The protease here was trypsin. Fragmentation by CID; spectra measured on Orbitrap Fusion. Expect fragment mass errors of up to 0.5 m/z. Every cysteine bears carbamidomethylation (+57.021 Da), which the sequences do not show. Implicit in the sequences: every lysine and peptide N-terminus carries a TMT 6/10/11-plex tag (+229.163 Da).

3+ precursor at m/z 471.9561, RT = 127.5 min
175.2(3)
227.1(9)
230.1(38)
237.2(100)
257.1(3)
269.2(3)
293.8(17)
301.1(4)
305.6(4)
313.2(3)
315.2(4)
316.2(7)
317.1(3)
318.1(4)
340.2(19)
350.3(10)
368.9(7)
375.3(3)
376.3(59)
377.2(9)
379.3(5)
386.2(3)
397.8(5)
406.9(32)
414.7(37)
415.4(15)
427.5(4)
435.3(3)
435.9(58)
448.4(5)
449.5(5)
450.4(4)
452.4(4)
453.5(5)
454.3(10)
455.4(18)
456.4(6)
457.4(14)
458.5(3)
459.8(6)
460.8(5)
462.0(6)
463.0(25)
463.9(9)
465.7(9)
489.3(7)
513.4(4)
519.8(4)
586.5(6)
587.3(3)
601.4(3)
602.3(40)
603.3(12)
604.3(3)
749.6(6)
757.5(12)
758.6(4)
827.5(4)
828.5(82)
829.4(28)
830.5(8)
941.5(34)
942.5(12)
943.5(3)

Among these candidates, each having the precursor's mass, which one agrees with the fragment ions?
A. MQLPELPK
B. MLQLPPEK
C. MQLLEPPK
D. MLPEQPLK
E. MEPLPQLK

Answer: A
Number of matched b and y ions: 10 for A, 4 for B, 8 for C, 5 for D and 6 for E.

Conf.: 0.99
Interpreted peaks: 237.2 y2^2 | 293.8 y3^2 | 350.3 b4^2 | 376.3 y1 | 377.2 y1 iso1 | 406.9 y5^2 | 414.7 b5^2 | 454.3 y6-H2O^2 | 455.4 y2-H2O | 489.3 b2 | 519.8 b7^2 | 586.5 y3 | 587.3 y3 iso1 | 602.3 b3 | 603.3 b3 iso1 | 828.5 b5 | 829.4 b5 iso1 | 941.5 b6 | 942.5 b6 iso1